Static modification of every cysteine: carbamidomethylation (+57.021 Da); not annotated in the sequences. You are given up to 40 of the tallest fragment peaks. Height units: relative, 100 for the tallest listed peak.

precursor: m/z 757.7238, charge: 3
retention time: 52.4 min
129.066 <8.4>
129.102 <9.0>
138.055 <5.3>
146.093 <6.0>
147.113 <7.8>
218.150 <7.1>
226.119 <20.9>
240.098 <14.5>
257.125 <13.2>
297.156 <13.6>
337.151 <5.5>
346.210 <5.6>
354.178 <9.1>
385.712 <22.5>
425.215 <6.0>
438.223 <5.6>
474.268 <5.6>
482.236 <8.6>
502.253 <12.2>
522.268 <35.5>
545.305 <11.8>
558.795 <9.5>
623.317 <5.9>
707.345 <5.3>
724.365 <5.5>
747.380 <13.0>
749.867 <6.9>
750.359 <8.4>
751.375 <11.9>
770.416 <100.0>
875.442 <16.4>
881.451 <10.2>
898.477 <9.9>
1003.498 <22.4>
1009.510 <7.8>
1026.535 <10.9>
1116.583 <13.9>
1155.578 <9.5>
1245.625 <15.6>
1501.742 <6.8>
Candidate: APQPQPQQQLEQQPQAQQAK
P(correct): 0.80
Runners-up: PAQPQPQQQLEQQPQAQQAK (0.20)
Neutral mass: 2270.150 Da
Labelled peaks (top candidate):
129.066 <8.4> [unknown]
129.102 <9.0> [y1-H2O]
138.055 <5.3> [unknown]
146.093 <6.0> [unknown]
147.113 <7.8> [y1]
218.150 <7.1> [y2]
226.119 <20.9> [PQ internal]
240.098 <14.5> [unknown]
257.125 <13.2> [QQ internal]
297.156 <13.6> [b3]
337.151 <5.5> [unknown]
346.210 <5.6> [y3]
354.178 <9.1> [QPQ internal]
385.712 <22.5> [y7 2+]
425.215 <6.0> [QPQA internal]
438.223 <5.6> [unknown]
474.268 <5.6> [y4]
482.236 <8.6> [QPQQ internal]
502.253 <12.2> [unknown]
522.268 <35.5> [b5]
545.305 <11.8> [y5]
558.795 <9.5> [unknown]
623.317 <5.9> [unknown]
707.345 <5.3> [PQPQQQ internal]
724.365 <5.5> [PQQQLE internal]
747.380 <13.0> [b7]
749.867 <6.9> [unknown]
750.359 <8.4> [unknown]
751.375 <11.9> [unknown]
770.416 <100.0> [y7]
875.442 <16.4> [b8]
881.451 <10.2> [y8-NH3]
898.477 <9.9> [y8]
1003.498 <22.4> [b9]
1009.510 <7.8> [y9-NH3]
1026.535 <10.9> [y9]
1116.583 <13.9> [b10]
1155.578 <9.5> [y10]
1245.625 <15.6> [b11]
1501.742 <6.8> [b13]

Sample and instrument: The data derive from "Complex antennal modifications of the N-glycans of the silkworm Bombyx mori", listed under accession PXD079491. Source species: Bombyx mori. Experimental condition: extract: HILIC glycopeptide enrichment, trypsin in-solution digest. Protein digestion was performed with trypsin. Recorded with HCD fragmentation (instrument: Q Exactive HF).